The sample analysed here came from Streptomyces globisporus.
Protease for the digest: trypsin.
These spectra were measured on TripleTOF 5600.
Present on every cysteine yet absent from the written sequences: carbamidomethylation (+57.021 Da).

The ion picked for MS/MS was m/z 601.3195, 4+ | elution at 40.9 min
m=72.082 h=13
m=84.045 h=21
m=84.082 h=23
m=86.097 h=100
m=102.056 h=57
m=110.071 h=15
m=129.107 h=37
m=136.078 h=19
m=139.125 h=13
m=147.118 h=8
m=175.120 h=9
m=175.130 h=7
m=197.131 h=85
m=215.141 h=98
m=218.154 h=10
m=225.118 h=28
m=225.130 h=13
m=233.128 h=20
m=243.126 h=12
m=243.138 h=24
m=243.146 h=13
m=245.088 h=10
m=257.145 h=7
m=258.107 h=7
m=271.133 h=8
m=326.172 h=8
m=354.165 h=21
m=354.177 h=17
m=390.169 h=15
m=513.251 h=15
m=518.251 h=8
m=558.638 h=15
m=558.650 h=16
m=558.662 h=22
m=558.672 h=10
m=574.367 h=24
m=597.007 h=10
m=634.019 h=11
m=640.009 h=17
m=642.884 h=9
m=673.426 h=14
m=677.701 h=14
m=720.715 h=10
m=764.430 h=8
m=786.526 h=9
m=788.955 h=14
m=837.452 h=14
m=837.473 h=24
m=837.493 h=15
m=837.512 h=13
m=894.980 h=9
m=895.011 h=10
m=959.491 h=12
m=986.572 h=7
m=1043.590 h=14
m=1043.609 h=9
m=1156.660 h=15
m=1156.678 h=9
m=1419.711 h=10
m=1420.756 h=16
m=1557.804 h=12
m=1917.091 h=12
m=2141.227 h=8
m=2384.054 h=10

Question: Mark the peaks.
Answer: imm. V = 72.082 | imm. E-H2O = 84.045 | imm. K-NH3 = 84.082 | imm. L/I = 86.097 | a1 = 102.056 | imm. Y = 136.078 | a2 = 215.141 | y2 = 218.154 | b2 = 243.138 | int(GAE) = 258.107 | b3-H2O = 354.165 | y15^3 = 558.650 | y5 = 574.367 | y16^3 = 597.007 | y17^3 = 640.009 | y6 = 673.426 | y18^3 = 677.701 | y19^3 = 720.715 | y14^2 = 788.955 | y15^2 = 837.473 | y16^2 = 894.980 | y9 = 986.572 | y10 = 1043.609 | y11 = 1156.678

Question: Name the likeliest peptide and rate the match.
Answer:
1) EIELEDPYEKIGAELVKEVAK (secure, 99%)

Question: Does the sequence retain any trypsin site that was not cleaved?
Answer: Yes; the enzyme missed 2, after K10 and K17.

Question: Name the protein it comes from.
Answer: Chaperonin GroEL (groL, A0A423V5M7), residues 58 to 78.